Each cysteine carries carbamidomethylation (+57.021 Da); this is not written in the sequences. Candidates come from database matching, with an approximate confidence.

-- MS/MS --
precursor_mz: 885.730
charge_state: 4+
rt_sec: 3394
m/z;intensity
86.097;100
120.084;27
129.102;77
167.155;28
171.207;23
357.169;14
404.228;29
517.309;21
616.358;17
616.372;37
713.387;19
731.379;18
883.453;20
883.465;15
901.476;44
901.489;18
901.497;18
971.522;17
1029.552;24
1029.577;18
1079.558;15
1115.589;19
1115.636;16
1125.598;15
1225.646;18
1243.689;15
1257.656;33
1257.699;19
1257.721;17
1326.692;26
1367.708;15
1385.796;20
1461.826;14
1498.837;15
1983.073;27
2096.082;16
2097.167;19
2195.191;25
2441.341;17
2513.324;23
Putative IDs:
  KAMLGDIATLTGATVIAEEVGLKLDGAGLDVLGTAR | fairly high, 90%
PTMs: none | Formula: C154H267N41O51S | Monoisotopic mass: 3538.9280 Da | Bond coverage: 12 of 35 | Protein match: Chaperonin GroEL (groEL, A0ABN8UUR1) | Taxon: Streptomyces globisporus | Measured neutral mass: 3538.891 Da | Order taken from the database: K1-T9, L10-T11, G12-A13, T14-V15, I16-G21, L24-D25, G26-A27, G28-D30, G33-R36
Peak annotations:
86.10 → immonium L/I
404.23 → y(4)
517.31 → y(5)
616.37 → y(6)
713.39 → y(7)-H2O
883.47 → b(9)-H2O
901.48 → b(9)
901.50 → y(9)
1029.58 → y(11)
1115.64 → b(11)
1225.65 → b(13)-H2O
1243.69 → b(13)
1257.70 → y(13)
1326.69 → b(14)-H2O
1385.80 → y(14)
1498.84 → y(15)
2097.17 → y(21)

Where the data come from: The sample derives from Streptomyces globisporus. Streptomyces isolates from the rhizosphere of wild medicinal plants are screened for novel bioactive compounds, with shotgun proteomics used to support discovery and characterization. Isolates were grown in ISP-4 broth for three days and their intracellular proteins were profiled. The sample: material: mycelium; setting: rhizosphere isolate of wild medicinal plants; medium: ISP-4 broth; time: 3 days growth; extract: intracellular proteins, tryptic digest. The peptides come from proteins digested with trypsin. What were the spectra measured on? TripleTOF 5600.